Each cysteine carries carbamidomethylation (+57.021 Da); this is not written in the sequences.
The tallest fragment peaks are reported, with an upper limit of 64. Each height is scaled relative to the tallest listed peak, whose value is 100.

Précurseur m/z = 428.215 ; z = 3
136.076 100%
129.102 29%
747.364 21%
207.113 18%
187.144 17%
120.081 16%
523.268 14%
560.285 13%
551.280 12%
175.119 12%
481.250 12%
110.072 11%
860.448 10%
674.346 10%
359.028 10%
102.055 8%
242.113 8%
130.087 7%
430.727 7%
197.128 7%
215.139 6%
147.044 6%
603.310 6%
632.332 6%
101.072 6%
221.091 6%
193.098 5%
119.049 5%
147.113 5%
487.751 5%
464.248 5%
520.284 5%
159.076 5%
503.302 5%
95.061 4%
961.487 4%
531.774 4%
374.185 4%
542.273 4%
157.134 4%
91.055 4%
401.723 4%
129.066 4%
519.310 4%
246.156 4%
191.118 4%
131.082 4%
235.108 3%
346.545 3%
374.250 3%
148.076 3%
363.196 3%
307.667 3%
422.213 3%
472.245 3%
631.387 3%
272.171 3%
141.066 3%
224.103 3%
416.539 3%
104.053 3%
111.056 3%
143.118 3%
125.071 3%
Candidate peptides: {"YGTTLDEEKAR": "99%"}
Calculated monoisotopic mass: 1281.6201 Da; Intensity explained: 57%; Backbone bonds with an ion: 9 of 10; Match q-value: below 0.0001; Order not fixed by the main ion series: none
Fragment annotation:
175.119 → y1
246.156 → y2
374.250 → y3
632.332 → y5
747.364 → y6
374.185 → y6^2
860.448 → y7
430.727 → y7^2
961.487 → y8
481.250 → y8^2
531.774 → y9^2
560.285 → y10^2
221.091 → b2
307.667 → y5-H2O^2
472.245 → y8-H2O^2
523.268 → y9-NH3^2
551.280 → y10-H2O^2
193.098 → a2
422.213 → parent-H2O^3
131.082 → int(GT-CO)
141.066 → int(GT-H2O)
159.076 → int(GT)
187.144 → int(TL-CO)
197.128 → int(TL-H2O)
215.139 → int(TL)
102.055 → E immonium
136.076 → Y immonium

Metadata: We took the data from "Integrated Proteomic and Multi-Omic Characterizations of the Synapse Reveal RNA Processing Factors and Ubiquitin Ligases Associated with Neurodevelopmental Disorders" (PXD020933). Organisms in this study: Homo sapiens and Mus musculus. The peptides come from proteins digested with trypsin. The mass spectrometer used was Q Exactive, with HCD as the fragmentation method.